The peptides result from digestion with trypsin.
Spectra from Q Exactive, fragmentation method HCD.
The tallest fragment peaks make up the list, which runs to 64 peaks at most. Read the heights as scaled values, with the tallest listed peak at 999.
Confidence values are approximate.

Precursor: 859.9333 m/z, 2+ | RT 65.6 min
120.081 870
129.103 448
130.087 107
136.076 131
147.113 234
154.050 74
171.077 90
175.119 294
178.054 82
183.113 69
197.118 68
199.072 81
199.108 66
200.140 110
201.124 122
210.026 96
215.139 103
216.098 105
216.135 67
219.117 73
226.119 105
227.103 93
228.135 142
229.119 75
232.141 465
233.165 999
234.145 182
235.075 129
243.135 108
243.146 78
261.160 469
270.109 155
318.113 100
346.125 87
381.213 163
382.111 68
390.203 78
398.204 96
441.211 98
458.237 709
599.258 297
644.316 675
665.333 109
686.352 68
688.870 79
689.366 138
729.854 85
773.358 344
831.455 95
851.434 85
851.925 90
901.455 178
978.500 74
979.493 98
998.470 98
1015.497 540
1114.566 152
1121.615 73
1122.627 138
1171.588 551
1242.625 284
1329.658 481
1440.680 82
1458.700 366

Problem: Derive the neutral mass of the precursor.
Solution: 1717.852 Da. Working: subtract the proton mass 1.00728 from the m/z, then multiply by 2.

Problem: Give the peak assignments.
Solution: y1 (175.119) | y2 (232.141) | y4 (458.237) | y5 (644.316) | y6 (773.358) | y7 (901.455) | y8 (1015.497) | y9 (1114.566) | y10 (1171.588) | y11 (1242.625) | y12 (1329.658) | y12²⁺ (665.333) | y13 (1458.700) | y13²⁺ (729.854) | b2 (261.160) | b3 (390.203) | y4-NH3 (441.211) | y8-NH3 (998.470) | y13-H2O (1440.680) | b7-H2O (686.352) | a2 (233.165) | internal PE-CO (199.108) | internal LE-CO (215.139) | internal SAG (216.098) | internal PE (227.103) | internal AGV (228.135) | internal LE (243.135) | internal NK (243.146) | immonium F (120.081)

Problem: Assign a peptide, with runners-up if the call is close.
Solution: {"FLESAGVNKEWPEGR": "confident"}

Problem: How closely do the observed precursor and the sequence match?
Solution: theoretical_mz=859.9285; error=+5.6 ppm.

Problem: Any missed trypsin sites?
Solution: 1, on the C-terminal side of K9.